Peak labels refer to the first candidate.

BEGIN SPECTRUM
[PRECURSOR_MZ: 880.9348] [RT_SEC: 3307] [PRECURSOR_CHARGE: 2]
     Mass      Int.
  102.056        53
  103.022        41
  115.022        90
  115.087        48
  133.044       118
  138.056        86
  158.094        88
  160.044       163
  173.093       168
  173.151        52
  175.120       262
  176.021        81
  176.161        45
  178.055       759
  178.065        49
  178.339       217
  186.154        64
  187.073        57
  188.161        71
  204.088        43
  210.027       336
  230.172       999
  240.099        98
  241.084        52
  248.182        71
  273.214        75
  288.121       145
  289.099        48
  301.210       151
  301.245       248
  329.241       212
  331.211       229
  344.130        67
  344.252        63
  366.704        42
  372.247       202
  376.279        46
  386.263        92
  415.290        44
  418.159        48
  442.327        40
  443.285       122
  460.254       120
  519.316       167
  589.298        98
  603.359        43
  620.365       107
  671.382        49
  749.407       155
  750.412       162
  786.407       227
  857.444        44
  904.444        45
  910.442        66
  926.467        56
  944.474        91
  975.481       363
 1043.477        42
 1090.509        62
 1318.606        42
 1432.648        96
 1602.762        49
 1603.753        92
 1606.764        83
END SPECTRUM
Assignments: y1 at 175.120, y3 at 331.211, y4 at 460.254, y5 at 589.298, y8 at 904.444, y9 at 975.481, y10 at 1090.509, y12 at 1318.606, y14 at 1432.648, b1 at 329.241, b2 at 386.263, b3 at 443.285, b5 at 671.382, b6 at 786.407, b7 at 857.444, b8 at 944.474, y1-17 at 158.094, b8-18 at 926.467, a1 at 301.245, a3 at 415.290, internal PMD at 344.130, E immonium at 102.056, tag ion at 230.172
Best candidate: (tmt)-VGGPMDASVEEEGVR
Posterior probability: 0.99
Mods: a TMT 6/10/11-plex tag on the N-terminus
Precursor mass error: -3.6 ppm
Cleavages seen: 11 of 14
Protein: Cystatin-C (CST3, P01034)
Organism: Homo sapiens
Measured neutral mass: 1759.855 Da
Order not shown by the fragments: P4-M5, V9-E10, G13-V14

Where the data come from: The study covers Homo sapiens and Rattus norvegicus. For digestion, trypsin was used. Tandem mass spectra were obtained on Orbitrap Fusion Lumos by means of HCD fragmentation.